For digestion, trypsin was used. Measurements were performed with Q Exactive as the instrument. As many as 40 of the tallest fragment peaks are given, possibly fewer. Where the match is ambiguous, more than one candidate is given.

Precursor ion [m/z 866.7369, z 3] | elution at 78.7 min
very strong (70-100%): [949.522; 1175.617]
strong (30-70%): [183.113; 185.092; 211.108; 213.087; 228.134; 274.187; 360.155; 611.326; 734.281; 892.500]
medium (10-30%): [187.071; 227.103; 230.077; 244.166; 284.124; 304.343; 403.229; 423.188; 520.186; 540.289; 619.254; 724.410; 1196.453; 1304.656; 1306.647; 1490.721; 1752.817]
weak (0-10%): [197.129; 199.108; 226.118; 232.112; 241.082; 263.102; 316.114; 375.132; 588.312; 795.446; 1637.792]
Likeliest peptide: LNPDFC[Carbamidomethyl]VDFGEEPEGPALAHEVR
Certainty: near certain, 99%
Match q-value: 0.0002
Peaks accounted for: 274.187 [y(2)]; 403.229 [y(3)]; 540.289 [y(4)]; 611.326 [y(5)]; 724.410 [y(6)]; 795.446 [y(7)]; 892.500 [y(8)]; 949.522 [y(9)]; 1175.617 [y(11)]; 588.312 [y(11)(2+)]; 1304.656 [y(12)]; 1490.721 [y(14)]; 1637.792 [y(15)]; 1752.817 [y(16)]; 228.134 [b(2)]; 211.108 [b(2)-NH3]; 423.188 [b(4)-NH3]; 185.092 [int PD-CO]; 187.071 [int GE]; 199.108 [int EP-CO]; 213.087 [int PD]; 226.118 [int GPA]; 227.103 [int EP]; 263.102 [int DF]; 284.124 [int PEG]; 316.114 [int GEE]; 360.155 [int PDF]; 375.132 [int C[Carbamidomethyl]VD]; 520.186 [int PDFC[Carbamidomethyl]]; 619.254 [int PDFC[Carbamidomethyl]V]; 734.281 [int PDFC[Carbamidomethyl]VD]